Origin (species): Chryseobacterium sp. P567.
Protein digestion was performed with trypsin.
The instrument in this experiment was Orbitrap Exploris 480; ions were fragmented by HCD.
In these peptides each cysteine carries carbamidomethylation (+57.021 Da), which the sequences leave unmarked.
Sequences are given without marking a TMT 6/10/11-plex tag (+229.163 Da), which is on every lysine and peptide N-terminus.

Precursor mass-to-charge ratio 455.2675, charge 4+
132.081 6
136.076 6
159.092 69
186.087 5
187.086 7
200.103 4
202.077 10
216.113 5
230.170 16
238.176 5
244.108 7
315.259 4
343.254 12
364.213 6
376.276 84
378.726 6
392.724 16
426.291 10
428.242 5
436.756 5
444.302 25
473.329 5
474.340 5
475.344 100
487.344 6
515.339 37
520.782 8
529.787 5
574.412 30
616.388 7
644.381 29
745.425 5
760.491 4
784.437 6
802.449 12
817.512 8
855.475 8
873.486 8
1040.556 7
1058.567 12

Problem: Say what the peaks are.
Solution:
y1 +K 376.276
y2 +V 475.344
y2^2 238.176
y3 +V 574.412
y4 +W 760.491
y5 +G 817.512
b1 +L 343.254
b2 +T 444.302
b3 +A 515.339
b4 +E 644.381
b5 +T 745.425
b6 +G 802.449
b7 +A 873.486
b9 +QG 1058.567
b2-H2O 426.291
b6-H2O 784.437
b7-H2O 855.475
b9-H2O 1040.556
a1 315.259
a3 487.344
a4 616.388
internal QG 186.087
internal AQ 200.103
internal GW-CO 216.113
internal GW 244.108
W immonium 159.092
whole tag 230.170

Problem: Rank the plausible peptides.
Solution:
  LTAETGAQGWVVK [confident, 99%]

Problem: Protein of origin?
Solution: Succinate--CoA ligase [ADP-forming] subunit beta (sucC, A0A1N7LNW0, Chryseobacterium gambrini), residues 38 to 50; number of other genes with the same peptide: 1.

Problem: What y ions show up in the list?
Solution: y1, y2, y3, y4 and y5.